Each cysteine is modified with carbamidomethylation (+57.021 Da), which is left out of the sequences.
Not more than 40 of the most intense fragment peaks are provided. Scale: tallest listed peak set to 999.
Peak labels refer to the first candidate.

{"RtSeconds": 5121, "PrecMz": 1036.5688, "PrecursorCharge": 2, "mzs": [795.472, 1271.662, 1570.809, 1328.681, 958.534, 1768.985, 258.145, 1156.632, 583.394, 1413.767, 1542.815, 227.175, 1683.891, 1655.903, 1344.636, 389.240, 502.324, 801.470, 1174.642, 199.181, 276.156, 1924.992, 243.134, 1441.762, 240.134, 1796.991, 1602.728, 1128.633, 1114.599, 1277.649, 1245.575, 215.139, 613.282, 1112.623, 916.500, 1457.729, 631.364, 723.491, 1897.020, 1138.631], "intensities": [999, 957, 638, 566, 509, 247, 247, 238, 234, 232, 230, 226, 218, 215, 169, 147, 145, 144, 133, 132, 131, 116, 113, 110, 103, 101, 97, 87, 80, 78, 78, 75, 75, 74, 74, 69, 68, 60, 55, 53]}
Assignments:
m/z 276.156: y2
m/z 389.240: y3
m/z 502.324: y4
m/z 631.364: y5
m/z 801.470: y7
m/z 916.500: y8
m/z 1114.599: y10
m/z 1277.649: y11
m/z 227.175: b2
m/z 583.394: b5
m/z 795.472: b7
m/z 958.534: b8
m/z 1156.632: b10
m/z 1271.662: b11
m/z 1328.681: b12
m/z 1441.762: b13
m/z 1570.809: b14
m/z 1683.891: b15
m/z 1796.991: b16
m/z 258.145: y2-H2O
m/z 1138.631: b10-H2O
m/z 199.181: a2
m/z 1128.633: a10
m/z 1413.767: a13
m/z 1542.815: a14
m/z 1655.903: a15
m/z 1768.985: a16
m/z 215.139: int IE-CO
m/z 243.134: int IE
m/z 613.282: int PTN(+0.98)GIE
Leading candidate: ILVTRPDYPTN(+0.98)GIELLEK
Posterior probability: 99%
Error: +1.4 ppm | Explained intensity: 89% | Bonds covered: 11 of 17 | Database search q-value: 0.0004 | Observed mass: 2071.123 Da | Residues the ladder does not order: V3-R5, P6-D7, P9-T10, E17-K18

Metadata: The sample: organism: Cuerna striata; material: spermatostyles (pooled from several males); extract: SDS-PAGE gel slice, in-gel tryptic digest; fraction: gel slice 4. Protease: trypsin. The measurements were made on Orbitrap Fusion Lumos.